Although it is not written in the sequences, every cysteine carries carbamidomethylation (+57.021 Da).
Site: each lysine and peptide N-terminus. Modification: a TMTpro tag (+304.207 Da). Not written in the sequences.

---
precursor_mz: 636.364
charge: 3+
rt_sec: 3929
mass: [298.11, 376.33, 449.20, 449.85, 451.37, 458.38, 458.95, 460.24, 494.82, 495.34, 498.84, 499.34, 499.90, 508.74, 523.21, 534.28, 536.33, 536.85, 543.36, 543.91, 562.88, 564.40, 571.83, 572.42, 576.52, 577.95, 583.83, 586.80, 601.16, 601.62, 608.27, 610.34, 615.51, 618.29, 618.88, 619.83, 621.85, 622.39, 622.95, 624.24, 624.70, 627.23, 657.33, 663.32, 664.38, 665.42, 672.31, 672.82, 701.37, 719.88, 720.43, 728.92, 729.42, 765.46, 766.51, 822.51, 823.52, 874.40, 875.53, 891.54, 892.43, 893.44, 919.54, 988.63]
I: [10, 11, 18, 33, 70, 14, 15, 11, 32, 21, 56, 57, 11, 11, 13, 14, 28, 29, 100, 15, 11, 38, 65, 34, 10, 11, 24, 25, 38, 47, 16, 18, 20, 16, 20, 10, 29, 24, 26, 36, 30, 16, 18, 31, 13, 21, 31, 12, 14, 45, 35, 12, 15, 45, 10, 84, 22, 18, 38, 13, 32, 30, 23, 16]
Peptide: APYEGPPPETLK
Estimated confidence: 99%
Bonds covered: 8 of 11
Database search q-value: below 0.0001
Organism: Streptomyces formicae
Residues the ladder does not order: P2-E4, P8-E9
Peak assignments:
376.33 → b(1)
451.37 → y(1)
460.24 → b(6)++
494.82 → y(6)++
508.74 → b(7)++
543.36 → y(7)++
564.40 → y(2)
571.83 → y(8)++
621.85 → b(9)++
665.42 → y(3)
672.31 → b(10)++
719.88 → b(11)-H2O++
728.92 → b(11)++
765.46 → b(4)
822.51 → b(5)
823.52 → b(5) 13C
891.54 → y(5)
919.54 → b(6)
988.63 → y(6)

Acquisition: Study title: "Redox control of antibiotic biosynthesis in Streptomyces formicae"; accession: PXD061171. Biological source: Streptomyces formicae. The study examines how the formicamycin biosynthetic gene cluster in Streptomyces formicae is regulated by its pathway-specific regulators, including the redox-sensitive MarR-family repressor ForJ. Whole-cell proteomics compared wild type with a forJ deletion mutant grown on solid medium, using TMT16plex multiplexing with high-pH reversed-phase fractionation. Sample details: material: whole-cell biomass; medium: SFM agar; time: 5 days growth. Cleaved with trypsin. For these measurements the instrument was Orbitrap Eclipse and fragmentation was done by CID. The fragment scans are low resolution (about ±0.5 m/z).